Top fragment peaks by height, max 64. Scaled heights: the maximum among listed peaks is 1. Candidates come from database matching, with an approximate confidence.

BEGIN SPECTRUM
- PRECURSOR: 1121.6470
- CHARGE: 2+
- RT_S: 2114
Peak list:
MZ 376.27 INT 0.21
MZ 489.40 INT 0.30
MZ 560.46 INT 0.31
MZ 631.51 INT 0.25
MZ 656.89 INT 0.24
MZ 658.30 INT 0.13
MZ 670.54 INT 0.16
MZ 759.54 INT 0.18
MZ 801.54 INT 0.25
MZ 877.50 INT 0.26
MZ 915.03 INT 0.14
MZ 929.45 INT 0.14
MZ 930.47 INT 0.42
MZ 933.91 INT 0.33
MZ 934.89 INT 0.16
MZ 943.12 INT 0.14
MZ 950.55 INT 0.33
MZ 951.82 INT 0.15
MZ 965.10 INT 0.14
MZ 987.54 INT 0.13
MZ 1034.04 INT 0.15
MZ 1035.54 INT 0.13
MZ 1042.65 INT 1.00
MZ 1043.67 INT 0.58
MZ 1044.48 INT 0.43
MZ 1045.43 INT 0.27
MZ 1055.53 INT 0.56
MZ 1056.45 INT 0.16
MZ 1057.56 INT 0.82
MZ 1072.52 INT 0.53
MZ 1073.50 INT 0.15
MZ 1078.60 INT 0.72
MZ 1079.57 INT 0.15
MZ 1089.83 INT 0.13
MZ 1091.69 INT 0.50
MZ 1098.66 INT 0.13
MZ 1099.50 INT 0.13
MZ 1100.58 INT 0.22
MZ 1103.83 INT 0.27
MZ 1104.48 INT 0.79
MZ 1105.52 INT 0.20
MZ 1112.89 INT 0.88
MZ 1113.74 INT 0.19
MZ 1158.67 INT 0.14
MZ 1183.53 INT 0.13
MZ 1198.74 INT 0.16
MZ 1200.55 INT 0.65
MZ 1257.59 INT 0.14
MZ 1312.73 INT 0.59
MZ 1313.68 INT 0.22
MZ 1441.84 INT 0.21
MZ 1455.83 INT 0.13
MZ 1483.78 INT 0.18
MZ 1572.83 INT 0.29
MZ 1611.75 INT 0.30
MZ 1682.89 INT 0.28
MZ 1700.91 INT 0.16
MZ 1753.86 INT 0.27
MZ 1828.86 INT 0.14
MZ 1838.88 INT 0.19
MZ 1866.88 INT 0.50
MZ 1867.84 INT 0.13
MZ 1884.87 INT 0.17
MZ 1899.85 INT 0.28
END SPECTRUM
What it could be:
  (+229.16)-LAQQMENRPSVQAALK(+229.16) [near certain]
Modifications: a TMT 6/10/11-plex tag on the N-terminus and a TMT 6/10/11-plex tag on K16
Monoisotopic mass: 2241.2669 Da
Precursor error: +5.6 ppm
Matched intensity: 55%
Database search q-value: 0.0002
Protein: Chromatin target of PRMT1 protein (Chtop, Q9CY57)
Species: Mus musculus
Residues the ladder does not order: P9-V11
Peaks accounted for: 376.27 = y(1), 489.40 = y(2), 560.46 = y(3), 631.51 = y(4), 656.89 = y(10)²⁺, 670.54 = b(4), 759.54 = y(5), 801.54 = b(5), 877.50 = b(14)²⁺, 915.03 = y(14)²⁺, 930.47 = b(6), 933.91 = b(15)²⁺, 950.55 = y(15)²⁺, 1042.65 = y(8), 1043.67 = y(8) M+1, 1112.89 = precursor-H2O²⁺, 1183.53 = b(8)-NH3, 1198.74 = y(9), 1200.55 = b(8), 1312.73 = y(10), 1313.68 = y(10) M+1, 1441.84 = y(11), 1483.78 = b(11), 1572.83 = y(12), 1611.75 = b(12), 1682.89 = b(13) or y(13)-H2O, 1700.91 = y(13), 1753.86 = b(14), 1828.86 = y(14), 1866.88 = b(15), 1867.84 = b(15) M+1, 1899.85 = y(15)

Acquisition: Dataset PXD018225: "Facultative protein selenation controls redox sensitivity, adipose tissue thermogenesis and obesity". This one is from Mus musculus. The proteins underwent trypsin digestion. Data were collected with CID fragmentation on LTQ Orbitrap Velos. Fragment tolerance: 0.5 m/z.